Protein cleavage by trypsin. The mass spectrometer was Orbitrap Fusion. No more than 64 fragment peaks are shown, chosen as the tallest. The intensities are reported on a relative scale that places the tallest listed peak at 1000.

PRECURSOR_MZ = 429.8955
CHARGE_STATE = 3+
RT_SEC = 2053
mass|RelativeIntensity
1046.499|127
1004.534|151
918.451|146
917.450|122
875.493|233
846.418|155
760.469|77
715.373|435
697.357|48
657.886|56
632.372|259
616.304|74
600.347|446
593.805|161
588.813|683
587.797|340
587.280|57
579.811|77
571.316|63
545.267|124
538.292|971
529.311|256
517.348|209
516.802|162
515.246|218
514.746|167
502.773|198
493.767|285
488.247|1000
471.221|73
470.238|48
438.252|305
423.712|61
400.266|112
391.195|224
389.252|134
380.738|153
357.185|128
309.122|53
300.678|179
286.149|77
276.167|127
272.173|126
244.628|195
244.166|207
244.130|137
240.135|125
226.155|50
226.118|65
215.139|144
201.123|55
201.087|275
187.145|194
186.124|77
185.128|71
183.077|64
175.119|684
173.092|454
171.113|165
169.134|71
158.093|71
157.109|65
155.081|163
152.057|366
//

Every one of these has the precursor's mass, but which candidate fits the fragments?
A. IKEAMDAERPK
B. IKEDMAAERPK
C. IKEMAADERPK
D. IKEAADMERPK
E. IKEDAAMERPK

Answer A: IKEAMDAERPK.

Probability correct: 0.99
Peak annotations:
600.347 → y5
715.373 → y6
587.797 → y10^2
529.311 → y4
244.166 → y2
300.678 → y5^2
514.746 → y9-H2O^2
846.418 → y7
1046.499 → y9
917.450 → y8
400.266 → y3
423.712 → y7^2
226.155 → y2-H2O
697.357 → y6-H2O